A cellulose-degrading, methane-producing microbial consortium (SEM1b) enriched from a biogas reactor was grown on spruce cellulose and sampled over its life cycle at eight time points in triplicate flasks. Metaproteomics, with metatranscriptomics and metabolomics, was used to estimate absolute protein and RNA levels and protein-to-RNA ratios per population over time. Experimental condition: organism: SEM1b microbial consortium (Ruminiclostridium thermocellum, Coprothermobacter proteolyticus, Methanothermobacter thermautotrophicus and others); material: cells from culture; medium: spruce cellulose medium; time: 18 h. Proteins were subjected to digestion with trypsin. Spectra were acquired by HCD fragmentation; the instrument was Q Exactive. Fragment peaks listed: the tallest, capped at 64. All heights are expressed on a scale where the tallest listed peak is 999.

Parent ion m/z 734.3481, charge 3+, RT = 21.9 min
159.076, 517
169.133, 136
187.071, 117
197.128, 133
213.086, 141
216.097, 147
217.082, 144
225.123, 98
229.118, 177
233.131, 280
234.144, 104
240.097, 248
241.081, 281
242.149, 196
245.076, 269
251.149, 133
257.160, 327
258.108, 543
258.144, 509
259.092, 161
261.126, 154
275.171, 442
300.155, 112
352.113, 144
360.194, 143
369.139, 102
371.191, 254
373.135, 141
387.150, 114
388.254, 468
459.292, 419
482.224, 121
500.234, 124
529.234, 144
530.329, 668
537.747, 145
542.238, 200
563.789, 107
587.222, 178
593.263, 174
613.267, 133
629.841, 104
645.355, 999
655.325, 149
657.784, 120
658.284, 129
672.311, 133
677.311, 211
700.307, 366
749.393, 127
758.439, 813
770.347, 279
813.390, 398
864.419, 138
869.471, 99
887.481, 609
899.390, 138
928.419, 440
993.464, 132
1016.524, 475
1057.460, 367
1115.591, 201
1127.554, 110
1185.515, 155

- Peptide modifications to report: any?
  Yes, it bears oxidation on M5.

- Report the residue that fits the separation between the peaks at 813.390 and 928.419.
  Taking the difference yields 115.029, in agreement with aspartate (D), residue mass 115.027.

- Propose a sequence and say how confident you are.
  SAGSM(ox)HLLDEQEELDAALQK [very strong, 99%]

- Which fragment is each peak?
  {"b2": 159.076, "internal DA": 187.071, "b3": 216.097, "internal DE-CO": 217.082, "internal LD": 229.118, "internal EQ-H2O": 240.097, "internal EE-H2O": 241.081, "internal LQ": 242.149, "internal DE": 245.076, "internal HL": 251.149, "y2-H2O": 257.160, "internal EQ": 258.108, "y2-NH3": 258.144, "internal EE": 259.092, "y2": 275.171, "internal LDA": 300.155, "internal EQE-H2O": 369.139, "internal LDAA": 371.191, "internal DEQ": 373.135, "internal EQE": 387.150, "y3": 388.254, "y4": 459.292, "internal QEEL": 500.234, "b10 2+": 529.234, "y5": 530.329, "y10-H2O 2+": 563.789, "b6": 587.222, "b11 2+": 593.263, "y6": 645.355, "b12 2+": 657.784, "b12 2+ M+1": 658.284, "a7": 672.311, "b7": 700.307, "b8-CH4SO": 749.393, "y7": 758.439, "b8": 813.390, "b9-CH4SO": 864.419, "y8-H2O": 869.471, "y8": 887.481, "b9": 928.419, "b10-CH4SO": 993.464, "y9": 1016.524, "b10": 1057.460, "y10-NH3": 1127.554, "b11": 1185.515}

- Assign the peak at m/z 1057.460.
  The m/z 1057.460 peak is b10, meaning the first 10 residues (SAGSMHLLDE), charge 1+.

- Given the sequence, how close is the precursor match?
  Theoretical m/z = 734.3512, thus error = -4.2 ppm.

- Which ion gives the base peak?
  m/z 645.355 is assigned as y6, that is, the last 6 residues (DAALQK), charge 1+.

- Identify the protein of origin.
  5,10-methenyltetrahydromethanopterin hydrogenase (HA285_07960, A0A7J4MXQ4, Methanothermobacter thermautotrophicus), residues 268 to 287.